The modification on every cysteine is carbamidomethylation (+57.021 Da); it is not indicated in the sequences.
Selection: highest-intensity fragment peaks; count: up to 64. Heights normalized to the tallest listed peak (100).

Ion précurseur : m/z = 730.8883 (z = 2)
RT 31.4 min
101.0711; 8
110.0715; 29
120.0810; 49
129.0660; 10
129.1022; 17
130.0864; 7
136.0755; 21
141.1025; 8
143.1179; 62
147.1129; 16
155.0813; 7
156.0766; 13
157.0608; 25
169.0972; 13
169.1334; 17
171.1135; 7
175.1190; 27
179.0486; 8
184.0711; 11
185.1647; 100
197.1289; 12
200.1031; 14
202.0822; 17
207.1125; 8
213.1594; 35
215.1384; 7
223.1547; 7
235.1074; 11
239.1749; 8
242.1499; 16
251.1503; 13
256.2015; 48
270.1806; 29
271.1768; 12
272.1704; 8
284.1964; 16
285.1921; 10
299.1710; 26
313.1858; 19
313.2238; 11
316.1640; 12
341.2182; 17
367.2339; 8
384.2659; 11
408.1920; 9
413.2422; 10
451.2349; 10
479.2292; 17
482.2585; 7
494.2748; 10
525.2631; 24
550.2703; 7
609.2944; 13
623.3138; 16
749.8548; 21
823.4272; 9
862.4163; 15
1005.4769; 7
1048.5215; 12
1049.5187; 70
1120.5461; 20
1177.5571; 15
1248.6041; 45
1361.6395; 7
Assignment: VIGAAPETITETMK
Confidence: 0.99
Mods: none
Calculated mass: 1459.7592 Da
Bonds covered: 7 of 13
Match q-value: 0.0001
Order not shown by the fragments: V1-I2, P6-E7, T8-I9, T10-M13
Fragment matches: 129.1022 y1-H2O | 130.0864 y1-NH3 | 147.1129 y1 | 185.1647 a2 | 200.1031 internal GAA | 213.1594 b2 | 242.1499 internal IGA | 270.1806 b3 | 313.1858 internal IGAA | 313.2238 a4 | 341.2182 b4 | 525.2631 y9²⁺ | 609.2944 y5 | 823.4272 y7 | 1049.5187 y9 | 1120.5461 y10 | 1248.6041 y12

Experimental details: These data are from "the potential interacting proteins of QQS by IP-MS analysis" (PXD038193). Sample source (organism): Arabidopsis thaliana. The sample: material: anthers; time: flower stage 12-15; genotype: QQS overexpression (35S:QQS-GFP); extract: anti-GFP immunoprecipitation. Peptides were generated by digestion with trypsin. MS instrument: LTQ | fragmentation: HCD.